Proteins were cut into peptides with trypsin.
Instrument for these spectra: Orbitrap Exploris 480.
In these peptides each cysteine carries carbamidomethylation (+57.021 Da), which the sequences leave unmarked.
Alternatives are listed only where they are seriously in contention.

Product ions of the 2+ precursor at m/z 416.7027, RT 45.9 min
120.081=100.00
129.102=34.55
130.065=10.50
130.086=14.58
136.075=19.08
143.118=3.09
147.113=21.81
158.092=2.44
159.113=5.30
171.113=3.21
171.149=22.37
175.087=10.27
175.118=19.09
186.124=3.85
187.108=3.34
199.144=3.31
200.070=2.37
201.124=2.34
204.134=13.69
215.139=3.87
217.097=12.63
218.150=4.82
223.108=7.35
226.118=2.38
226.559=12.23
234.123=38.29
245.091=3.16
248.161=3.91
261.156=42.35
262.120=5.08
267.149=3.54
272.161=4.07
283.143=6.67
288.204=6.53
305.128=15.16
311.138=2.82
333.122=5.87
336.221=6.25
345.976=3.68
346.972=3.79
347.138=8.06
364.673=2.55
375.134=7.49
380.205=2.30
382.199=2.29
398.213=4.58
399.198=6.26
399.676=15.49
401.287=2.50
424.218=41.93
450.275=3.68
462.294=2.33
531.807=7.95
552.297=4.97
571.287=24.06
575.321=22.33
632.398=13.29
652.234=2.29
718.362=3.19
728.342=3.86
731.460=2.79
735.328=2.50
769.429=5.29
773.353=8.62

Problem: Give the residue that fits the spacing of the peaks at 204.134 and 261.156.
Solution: Here the gap is 57.022, a match for glycine (G) with its residue mass of 57.021.

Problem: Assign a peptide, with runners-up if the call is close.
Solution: NFFYGGK [99%]

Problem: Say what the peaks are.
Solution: 120.081 immonium F, 129.102 y1-18, 130.086 y1-17, 136.075 immonium Y, 147.113 y1, 186.124 y2-18, 187.108 y2-17, 204.134 y2, 234.123 a2, 245.091 b2-17, 261.156 y3, 262.120 b2, 283.143 internal FY-28, 311.138 internal FY, 424.218 y4, 571.287 y5, 718.362 y6

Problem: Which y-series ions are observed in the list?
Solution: y1, y2, y3, y4, y5 and y6.

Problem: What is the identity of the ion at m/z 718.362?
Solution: That peak, m/z 718.362, is y6: the last 6 residues (FFYGGK), charge 1+.

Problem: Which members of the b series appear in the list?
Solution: b2.

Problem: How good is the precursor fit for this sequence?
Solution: Calc. m/z 416.7030, error -0.8 ppm.